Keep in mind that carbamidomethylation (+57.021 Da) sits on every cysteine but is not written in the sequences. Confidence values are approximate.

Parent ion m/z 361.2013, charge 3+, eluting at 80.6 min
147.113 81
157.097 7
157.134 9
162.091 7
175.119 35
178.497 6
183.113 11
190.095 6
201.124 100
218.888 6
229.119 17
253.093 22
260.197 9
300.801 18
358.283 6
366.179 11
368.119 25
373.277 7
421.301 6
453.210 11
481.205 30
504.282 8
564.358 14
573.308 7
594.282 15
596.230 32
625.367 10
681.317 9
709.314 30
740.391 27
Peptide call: IDLDHDLIK
Confidence in the match: 99%
Formula: C48H80N12O16
Theoretical neutral mass: 1080.5815 Da
Precursor mass error: +0.5 ppm
Matched intensity: 67%
Bond coverage: 7 of 8
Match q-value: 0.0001
Species: Rattus norvegicus
Precursor neutral mass: 1080.582 Da
Order not shown by the fragments: I1-D2
Peak assignments:
ion	m/z
y1 +K	147.113
y2 +I	260.197
y3 +L	373.277
y5 +HD	625.367
y6 +D	740.391
b2 +ID	229.119
b5 +LDH	594.282
b6 +D	709.314
a2	201.124
a6	681.317
int(DH)	253.093
int(LDH)	366.179
int(DHD)	368.119
int(DLDH)	481.205

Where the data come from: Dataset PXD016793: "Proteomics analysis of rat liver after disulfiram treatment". The biological material was derived from Rattus norvegicus. Conditions of this sample: strain: Sprague-Dawley; material: liver; treatment: disulfiram; dose: 100 mg/kg body weight; medium: standard diet; time: 12 weeks. Cleavage enzyme: trypsin. Recorded with HCD fragmentation (instrument: Q Exactive).